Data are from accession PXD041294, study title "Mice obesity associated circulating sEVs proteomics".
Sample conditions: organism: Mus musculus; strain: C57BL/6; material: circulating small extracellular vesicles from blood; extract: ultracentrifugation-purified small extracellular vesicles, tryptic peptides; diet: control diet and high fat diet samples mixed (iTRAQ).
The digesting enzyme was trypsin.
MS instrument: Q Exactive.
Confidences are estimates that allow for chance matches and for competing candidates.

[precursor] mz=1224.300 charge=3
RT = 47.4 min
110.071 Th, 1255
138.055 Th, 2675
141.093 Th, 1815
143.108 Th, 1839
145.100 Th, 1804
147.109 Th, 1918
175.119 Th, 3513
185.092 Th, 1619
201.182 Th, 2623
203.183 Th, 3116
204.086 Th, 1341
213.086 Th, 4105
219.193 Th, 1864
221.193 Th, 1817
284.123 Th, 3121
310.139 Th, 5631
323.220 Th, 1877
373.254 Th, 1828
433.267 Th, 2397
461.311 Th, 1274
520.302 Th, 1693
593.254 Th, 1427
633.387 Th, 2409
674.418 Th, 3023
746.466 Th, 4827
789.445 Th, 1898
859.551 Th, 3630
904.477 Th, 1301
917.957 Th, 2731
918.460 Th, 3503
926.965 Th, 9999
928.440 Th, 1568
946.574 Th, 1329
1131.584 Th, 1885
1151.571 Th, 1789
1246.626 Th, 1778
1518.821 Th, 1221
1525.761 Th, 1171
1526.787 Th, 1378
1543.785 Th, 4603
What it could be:
#1 (itraq8)-QSLILSTSQTTAPDAPPDPTVDQVDDTSIVVR (fairly high)
Elemental formula: C150[13C]7H260N41[15N]O58; Theoretical neutral mass: 3669.8892 Da; Share of listed intensity explained: 69%; Bond coverage: 15 of 31; Stretches of unproven order: T7-A15, P16-D18, P19-V21, Q23-V24, T27-I29
Matched peaks:
175.119  y1 +R
373.254  y3 +VV
674.418  y6 +TSI
789.445  y7 +D
904.477  y8 +D
1131.584  y10 +QV
1246.626  y11 +D
1543.785  y14 +PTV
926.965  y17^2 +PPD
433.267  b1 +(itraq8)-Q
520.302  b2 +S
633.387  b3 +L
746.466  b4 +I
859.551  b5 +L
946.574  b6 +S
917.957  y17-H2O^2
918.460  y17-NH3^2
1518.821  b12-NH3
185.092  int. PD-CO
213.086  int. PD
284.123  int. APD
310.139  int. PPD
593.254  int. PDAPPD